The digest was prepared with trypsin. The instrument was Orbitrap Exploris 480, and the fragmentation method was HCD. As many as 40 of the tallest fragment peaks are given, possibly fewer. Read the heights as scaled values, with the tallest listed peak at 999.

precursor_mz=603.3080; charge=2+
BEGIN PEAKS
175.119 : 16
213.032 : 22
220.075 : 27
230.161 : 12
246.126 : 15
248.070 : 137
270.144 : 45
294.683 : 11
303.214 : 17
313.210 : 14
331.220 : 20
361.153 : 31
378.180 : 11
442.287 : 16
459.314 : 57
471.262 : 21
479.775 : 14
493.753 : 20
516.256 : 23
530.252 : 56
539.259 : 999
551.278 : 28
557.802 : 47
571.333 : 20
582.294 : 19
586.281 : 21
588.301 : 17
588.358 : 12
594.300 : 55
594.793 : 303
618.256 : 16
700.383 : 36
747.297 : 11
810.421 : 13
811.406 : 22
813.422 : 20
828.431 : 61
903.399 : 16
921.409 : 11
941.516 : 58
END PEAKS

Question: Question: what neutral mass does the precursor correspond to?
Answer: The m/z less the proton mass (1.00728), all multiplied by 2, is 1204.601 Da.

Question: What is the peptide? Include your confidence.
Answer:
- SC[Carbamidomethyl]LQEERRK	0.99

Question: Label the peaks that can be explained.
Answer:
precursor-NH3++: 594.79
b2: 248.07
y6-NH3: 828.43
y7-NH3: 941.52
y3: 459.31
b8++: 530.25
precursor-H2O++: 594.30
b3: 361.15
y8-NH3++: 551.28
a2: 220.08
y7-NH3++: 471.26
y4-NH3: 571.33
y2: 303.21
y3-NH3: 442.29
b7: 903.40
b5: 618.26
y7++: 479.78
internal RR: 313.21
y4: 588.36
b6: 747.30
y4++: 294.68

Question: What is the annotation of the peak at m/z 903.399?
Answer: m/z 903.399 is due to b7, that is, the first 7 residues (SCLQEER), charge 1+.

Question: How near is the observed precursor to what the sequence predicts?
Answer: Computed m/z 603.3064, giving +2.6 ppm error.

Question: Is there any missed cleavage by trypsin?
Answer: Missed after R7 and R8; count 2.